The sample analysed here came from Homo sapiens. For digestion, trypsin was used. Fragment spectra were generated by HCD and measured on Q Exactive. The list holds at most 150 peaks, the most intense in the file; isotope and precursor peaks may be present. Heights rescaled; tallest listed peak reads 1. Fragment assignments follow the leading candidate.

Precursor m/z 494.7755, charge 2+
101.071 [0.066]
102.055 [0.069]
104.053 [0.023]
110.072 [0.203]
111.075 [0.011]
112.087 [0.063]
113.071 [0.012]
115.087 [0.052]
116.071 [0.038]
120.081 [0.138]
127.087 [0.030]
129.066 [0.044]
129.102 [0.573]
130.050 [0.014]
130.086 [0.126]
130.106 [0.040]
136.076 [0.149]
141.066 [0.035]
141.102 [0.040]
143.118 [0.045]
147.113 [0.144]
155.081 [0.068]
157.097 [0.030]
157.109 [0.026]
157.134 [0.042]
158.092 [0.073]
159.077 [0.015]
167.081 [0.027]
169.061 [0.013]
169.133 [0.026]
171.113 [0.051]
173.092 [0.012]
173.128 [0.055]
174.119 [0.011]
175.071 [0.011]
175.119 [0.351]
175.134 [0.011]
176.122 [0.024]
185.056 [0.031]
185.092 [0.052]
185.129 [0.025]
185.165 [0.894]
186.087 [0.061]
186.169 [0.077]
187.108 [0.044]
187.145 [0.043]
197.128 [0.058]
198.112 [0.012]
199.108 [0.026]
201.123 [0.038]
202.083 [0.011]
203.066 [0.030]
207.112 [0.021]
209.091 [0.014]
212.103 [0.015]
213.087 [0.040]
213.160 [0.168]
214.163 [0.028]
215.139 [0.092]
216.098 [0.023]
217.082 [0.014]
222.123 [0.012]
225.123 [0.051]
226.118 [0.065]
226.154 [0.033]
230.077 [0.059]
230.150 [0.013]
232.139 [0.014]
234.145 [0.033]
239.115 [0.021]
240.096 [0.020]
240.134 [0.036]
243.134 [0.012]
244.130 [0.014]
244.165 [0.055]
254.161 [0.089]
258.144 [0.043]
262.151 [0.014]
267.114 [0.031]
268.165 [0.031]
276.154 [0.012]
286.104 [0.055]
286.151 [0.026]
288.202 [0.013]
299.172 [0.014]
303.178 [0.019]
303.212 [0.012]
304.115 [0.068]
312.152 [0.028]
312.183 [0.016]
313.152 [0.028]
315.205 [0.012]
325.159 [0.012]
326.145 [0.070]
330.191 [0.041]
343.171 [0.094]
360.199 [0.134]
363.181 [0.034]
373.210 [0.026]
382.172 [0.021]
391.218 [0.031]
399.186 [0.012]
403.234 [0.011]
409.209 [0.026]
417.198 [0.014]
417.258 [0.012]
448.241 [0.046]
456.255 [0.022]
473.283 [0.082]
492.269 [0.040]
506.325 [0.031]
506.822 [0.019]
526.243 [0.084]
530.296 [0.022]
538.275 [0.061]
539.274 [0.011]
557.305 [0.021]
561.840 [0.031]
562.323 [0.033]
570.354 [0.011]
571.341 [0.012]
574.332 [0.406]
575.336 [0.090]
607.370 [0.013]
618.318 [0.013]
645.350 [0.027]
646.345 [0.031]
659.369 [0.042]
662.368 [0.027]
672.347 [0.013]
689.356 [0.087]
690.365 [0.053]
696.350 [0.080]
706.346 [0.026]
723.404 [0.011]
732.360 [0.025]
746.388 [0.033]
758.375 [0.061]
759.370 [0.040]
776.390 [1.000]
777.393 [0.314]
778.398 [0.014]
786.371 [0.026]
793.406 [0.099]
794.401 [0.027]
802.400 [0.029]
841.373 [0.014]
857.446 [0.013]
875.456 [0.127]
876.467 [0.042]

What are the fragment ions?
101.071 [immonium Q] | 112.087 [immonium R-NH3] | 143.118 [int. IG-CO] | 157.109 [y1-H2O+] | 158.092 [y1-NH3+] | 171.113 [int. IG] | 175.071 [int. SD-CO] | 175.119 [y1+] | 176.122 [y1+ isotope] | 185.056 [int. SD-H2O] | 185.165 [a2+] | 186.087 [int. GQ] | 186.169 [a2+ isotope] | 187.108 [int. VS] | 187.145 [int. TI-CO] | 197.128 [int. TI-H2O] | 203.066 [int. SD] | 213.160 [b2+] | 214.163 [b2+ isotope] | 215.139 [int. TI] | 217.082 [int. DT] | 286.104 [int. SDT-H2O] | 286.151 [y2-NH3+] | 299.172 [int. IGQ] | 303.178 [y2+] | 304.115 [int. SDT] | 343.171 [y3-NH3+] | 360.199 [y3+] | 417.198 [int. SDTI] | 456.255 [y4-NH3+] | 473.283 [y4+] | 557.305 [y5-NH3+] | 574.332 [y5+] | 575.336 [y5+ isotope] | 689.356 [y6+] | 690.365 [y6+ isotope] | 758.375 [y7-H2O+] | 776.390 [y7+] | 777.393 [y7+ isotope] | 778.398 [y7+ 2nd isotope] | 857.446 [y8-H2O+] | 875.456 [y8+] | 876.467 [y8+ isotope]

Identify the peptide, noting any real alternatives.
LVSDTIGQR [near certain, 99%]

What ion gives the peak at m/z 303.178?
m/z 303.178 represents y2+, namely the last 2 residues (QR), charge 1+.

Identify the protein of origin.
Microtubule-actin cross-linking factor 1, isoforms 6/7 (MACF1, O94854), residues 1781 to 1789.

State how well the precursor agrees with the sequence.
Calculated m/z 494.7747 implies an error of +1.6 ppm.